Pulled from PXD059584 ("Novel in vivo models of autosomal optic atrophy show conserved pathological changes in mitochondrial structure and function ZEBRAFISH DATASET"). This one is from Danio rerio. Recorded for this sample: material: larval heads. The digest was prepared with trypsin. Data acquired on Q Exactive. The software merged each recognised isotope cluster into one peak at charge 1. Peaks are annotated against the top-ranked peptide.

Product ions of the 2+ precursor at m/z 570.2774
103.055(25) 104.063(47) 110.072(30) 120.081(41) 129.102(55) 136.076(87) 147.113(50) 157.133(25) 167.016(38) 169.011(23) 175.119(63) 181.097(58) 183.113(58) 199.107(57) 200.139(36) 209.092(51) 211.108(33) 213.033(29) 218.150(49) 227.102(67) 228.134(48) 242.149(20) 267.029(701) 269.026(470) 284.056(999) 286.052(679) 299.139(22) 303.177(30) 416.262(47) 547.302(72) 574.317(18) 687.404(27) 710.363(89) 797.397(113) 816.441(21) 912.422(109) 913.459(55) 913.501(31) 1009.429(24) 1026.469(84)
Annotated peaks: 175.12 -> y(1) +R | 303.18 -> y(2) +Q | 416.26 -> y(3) +L | 547.30 -> y(4) +M | 710.36 -> y(5) +Y | 797.40 -> y(6) +S | 912.42 -> y(7) +D | 1026.47 -> y(8) +N | 228.13 -> b(2) +LN | 211.11 -> b(2)-NH3 | 200.14 -> a(2) | 136.08 -> imm Y
Sequence: LNDSYMLQR 0.99
Chemical formula: C48H78N14O16S; Calculated mass: 1138.5441 Da; Explained intensity: 18%; Protein: Spectrin alpha chain, non-erythrocytic 1 (sptan1, A0A8M9PQF2); Position in protein: 357-365; Taxon: Danio rerio; Observed mass: 1138.540 Da